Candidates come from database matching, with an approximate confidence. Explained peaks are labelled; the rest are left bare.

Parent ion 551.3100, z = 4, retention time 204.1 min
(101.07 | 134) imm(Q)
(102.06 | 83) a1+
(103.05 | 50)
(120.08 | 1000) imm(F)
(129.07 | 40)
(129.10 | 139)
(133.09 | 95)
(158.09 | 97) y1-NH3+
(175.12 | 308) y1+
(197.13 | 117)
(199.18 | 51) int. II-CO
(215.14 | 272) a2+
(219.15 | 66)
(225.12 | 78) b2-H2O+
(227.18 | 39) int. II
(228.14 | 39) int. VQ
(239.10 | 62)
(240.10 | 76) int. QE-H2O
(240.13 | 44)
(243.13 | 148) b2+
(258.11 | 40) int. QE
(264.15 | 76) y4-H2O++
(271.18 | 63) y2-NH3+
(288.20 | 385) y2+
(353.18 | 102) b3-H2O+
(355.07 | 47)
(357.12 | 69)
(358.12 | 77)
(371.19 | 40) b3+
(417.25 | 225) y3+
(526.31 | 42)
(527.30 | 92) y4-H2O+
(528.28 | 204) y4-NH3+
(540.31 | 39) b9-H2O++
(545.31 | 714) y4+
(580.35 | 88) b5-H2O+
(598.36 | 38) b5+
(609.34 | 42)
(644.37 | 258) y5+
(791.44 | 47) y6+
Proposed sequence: ELQKVKEEIIEAFVQELR via the M+1 peak
Confidence in the match: 90%
Formula: C99H165N25O31 | Calculated mass: 2200.2103 Da | Share of listed intensity explained: 84% | Bonds covered: 9 of 17 | Neutral mass: 2201.211 Da (M+1 peak)

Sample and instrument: The sample is from Homo sapiens. Sample conditions: material: peripheral blood mononuclear cells; treatment: inflammatory stimulation plus dexamethasone; extract: nuclear proteins; method: Q Exactive LC-MS/MS. The protein sample was treated with trypsin for digestion. Frag. method: HCD.